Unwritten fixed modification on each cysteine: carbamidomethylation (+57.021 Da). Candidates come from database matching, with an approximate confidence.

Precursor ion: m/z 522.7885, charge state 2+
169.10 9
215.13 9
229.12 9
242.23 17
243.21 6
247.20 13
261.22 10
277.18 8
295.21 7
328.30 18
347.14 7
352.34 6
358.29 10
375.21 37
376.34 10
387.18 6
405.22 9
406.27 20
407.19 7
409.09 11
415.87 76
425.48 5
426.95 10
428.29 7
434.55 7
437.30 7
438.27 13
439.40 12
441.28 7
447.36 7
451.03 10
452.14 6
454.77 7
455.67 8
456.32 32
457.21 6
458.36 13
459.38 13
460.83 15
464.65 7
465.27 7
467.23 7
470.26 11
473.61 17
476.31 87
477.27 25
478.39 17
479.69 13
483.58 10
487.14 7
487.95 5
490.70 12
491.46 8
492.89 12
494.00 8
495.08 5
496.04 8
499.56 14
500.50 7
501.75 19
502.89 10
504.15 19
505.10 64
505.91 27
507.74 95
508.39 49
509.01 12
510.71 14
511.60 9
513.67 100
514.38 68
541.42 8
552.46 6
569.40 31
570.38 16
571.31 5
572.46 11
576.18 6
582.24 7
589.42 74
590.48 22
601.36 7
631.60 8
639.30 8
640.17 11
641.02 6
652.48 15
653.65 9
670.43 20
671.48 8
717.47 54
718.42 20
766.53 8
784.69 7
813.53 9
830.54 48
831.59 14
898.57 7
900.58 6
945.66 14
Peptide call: VDLQLTNNK [very strong]
Theoretical neutral mass: 1043.5611 Da; Error: +1.3 ppm; Share of listed intensity explained: 48%; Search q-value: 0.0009; Specificity: one end was not made by the enzyme
Interpreted peaks:
261.22 → y2 +NK
375.21 → y3 +N
476.31 → y4 +T
589.42 → y5 +L
295.21 → y5++
717.47 → y6 +Q
830.54 → y7 +L
415.87 → y7++
945.66 → y8 +D
215.13 → b2 +VD
328.30 → b3 +L
456.32 → b4 +Q
569.40 → b5 +L
670.43 → b6 +T
898.57 → b8 +NN
358.29 → y3-NH3
813.53 → y7-NH3
438.27 → b4-H2O
552.46 → b5-NH3
652.48 → b6-H2O
766.53 → b7-H2O
428.29 → a4
541.42 → a5
513.67 → p-H2O++
376.34 → y3 isotope
457.21 → b4 isotope
477.27 → y4 isotope
570.38 → b5 isotope
590.48 → y5 isotope
671.48 → b6 isotope
718.42 → y6 isotope
831.59 → y7 isotope

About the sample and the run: The sample under study is from Sus scrofa domesticus. Proteolysis was carried out with trypsin. Instrument used: LTQ Orbitrap Elite. MS2 resolution: low (0.5 m/z tolerance).